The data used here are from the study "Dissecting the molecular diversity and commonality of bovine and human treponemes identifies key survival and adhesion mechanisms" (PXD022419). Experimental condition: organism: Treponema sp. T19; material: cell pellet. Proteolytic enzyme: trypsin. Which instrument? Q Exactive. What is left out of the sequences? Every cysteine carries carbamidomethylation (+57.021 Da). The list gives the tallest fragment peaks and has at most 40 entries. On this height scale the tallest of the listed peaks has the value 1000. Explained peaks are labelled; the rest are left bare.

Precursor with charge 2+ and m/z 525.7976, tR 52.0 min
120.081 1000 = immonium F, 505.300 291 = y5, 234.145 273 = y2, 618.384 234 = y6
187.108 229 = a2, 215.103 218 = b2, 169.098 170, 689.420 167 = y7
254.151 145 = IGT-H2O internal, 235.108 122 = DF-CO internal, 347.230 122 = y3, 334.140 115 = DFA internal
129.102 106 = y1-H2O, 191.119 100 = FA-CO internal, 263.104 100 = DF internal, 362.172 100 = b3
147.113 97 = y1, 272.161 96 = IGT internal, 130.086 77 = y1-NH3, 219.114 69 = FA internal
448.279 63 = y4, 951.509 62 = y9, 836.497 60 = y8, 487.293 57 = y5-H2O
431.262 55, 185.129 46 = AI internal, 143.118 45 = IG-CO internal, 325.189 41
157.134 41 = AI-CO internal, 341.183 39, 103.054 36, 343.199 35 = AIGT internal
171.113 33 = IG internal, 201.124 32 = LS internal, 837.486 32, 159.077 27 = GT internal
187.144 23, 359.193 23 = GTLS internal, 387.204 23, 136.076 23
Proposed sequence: VDFAIGTLSK
How sure: 99%
Could also be: none found
Modifications: none
Calculated monoisotopic mass: 1049.5757 Da
Error: +4.7 ppm
Intensity explained: 90%
Bonds covered: 9 of 9
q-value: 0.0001
Protein match: 8-amino-7-ketopelargonate synthase (HMPREF9195_00876, A0AA87NRD8)
Location: 234-243
Neutral mass: 1049.581 Da
Order taken from the database: none